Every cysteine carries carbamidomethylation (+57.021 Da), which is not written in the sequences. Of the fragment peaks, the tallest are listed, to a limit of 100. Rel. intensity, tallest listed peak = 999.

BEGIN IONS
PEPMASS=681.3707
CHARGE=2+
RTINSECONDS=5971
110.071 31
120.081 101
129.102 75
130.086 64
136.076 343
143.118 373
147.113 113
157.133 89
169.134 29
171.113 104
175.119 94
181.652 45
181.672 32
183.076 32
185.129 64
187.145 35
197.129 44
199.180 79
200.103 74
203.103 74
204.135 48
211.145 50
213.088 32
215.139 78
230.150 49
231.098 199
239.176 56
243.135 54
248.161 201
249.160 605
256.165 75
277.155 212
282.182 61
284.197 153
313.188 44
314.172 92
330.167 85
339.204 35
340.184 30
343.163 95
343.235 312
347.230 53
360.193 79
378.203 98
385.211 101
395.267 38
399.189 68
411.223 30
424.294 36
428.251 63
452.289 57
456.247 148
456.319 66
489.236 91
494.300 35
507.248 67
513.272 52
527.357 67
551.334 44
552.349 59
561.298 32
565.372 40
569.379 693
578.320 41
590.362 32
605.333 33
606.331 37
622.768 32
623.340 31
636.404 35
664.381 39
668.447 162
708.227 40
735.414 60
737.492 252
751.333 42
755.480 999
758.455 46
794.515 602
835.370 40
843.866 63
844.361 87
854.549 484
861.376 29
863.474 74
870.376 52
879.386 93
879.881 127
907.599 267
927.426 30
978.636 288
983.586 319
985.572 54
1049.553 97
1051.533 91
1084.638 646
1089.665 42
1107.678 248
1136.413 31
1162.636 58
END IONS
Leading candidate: AQLWQAFTLQR
P(correct): 90%
Molecular formula: C63H96N18O16
Calculated monoisotopic mass: 1360.7252 Da
Precursor mass error: +1.2 ppm
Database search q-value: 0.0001
From protein: Uncharacterized protein Rv2219 (Rv2219, P9WLI1)
Taxon: Mycobacterium tuberculosis
Observed mass: 1360.727 Da
Order not shown by the fragments: A1-Q2, F7-Q10
Peaks accounted for: Imm-F (120.081) | y1 (175.119) | b2-NH3 (183.076) | b2 (200.103) | b3 (313.188) | y5 (664.381) | y6 (735.414) | y7 (863.474) | y8 (1049.553) | y9 (1162.636)
Probably co-isolated: AAIEALGPIALPVK/2 at m/z 681.92, with y1 (147.113) | b3 (256.165) | y3 (343.235) | b4 (385.211) | b5 (456.247) | y4 (456.319) | y5 (527.357) | y7 (737.492) | y8 (794.515) | y9 (907.599) | y10 (978.636) | y11 (1107.678)

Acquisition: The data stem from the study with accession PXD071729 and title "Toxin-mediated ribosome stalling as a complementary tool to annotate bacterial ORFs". Sample: Mycobacterium tuberculosis H37Rv. Proteins were digested with trypsin. Acquisition was done on Orbitrap Eclipse.